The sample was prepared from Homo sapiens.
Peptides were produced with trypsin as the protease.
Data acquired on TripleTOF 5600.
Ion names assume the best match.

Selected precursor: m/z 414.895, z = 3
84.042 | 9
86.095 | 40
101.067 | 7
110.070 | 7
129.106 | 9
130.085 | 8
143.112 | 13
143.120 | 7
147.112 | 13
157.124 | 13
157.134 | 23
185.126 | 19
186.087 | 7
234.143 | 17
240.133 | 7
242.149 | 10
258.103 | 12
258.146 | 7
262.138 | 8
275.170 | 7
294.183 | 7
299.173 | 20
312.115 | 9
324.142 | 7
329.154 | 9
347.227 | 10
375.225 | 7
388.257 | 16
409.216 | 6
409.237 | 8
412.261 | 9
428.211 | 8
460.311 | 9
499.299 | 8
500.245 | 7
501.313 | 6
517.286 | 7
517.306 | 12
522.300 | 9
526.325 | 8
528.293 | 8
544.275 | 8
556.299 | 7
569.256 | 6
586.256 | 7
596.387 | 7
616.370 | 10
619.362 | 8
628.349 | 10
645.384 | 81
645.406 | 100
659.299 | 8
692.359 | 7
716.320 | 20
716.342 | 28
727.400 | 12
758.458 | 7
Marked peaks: y1 147.11, y2 275.17, y3 388.26, y4 517.31, y5 616.37, b3 299.17, b4 428.21, y1-NH3 130.09, y2-NH3 258.15, y6-NH3 727.40, a2 143.12, p-NH3+++ 409.22, imm. L/I 86.10
Peptide call: GIQEAQVELQK, 99%
Molecular formula: C53H91N15O19
Calculated monoisotopic mass: 1241.6616 Da
Share of listed intensity explained: 22%
Bond coverage: 7 of 10
Protein: Pyridoxal-dependent decarboxylase domain-containing protein 1 (PDXDC1, Q6P996)
Location: 616-626
Species: Homo sapiens
Precursor neutral mass: 1241.663 Da
Residues the ladder does not order: G1-Q3, A5-Q6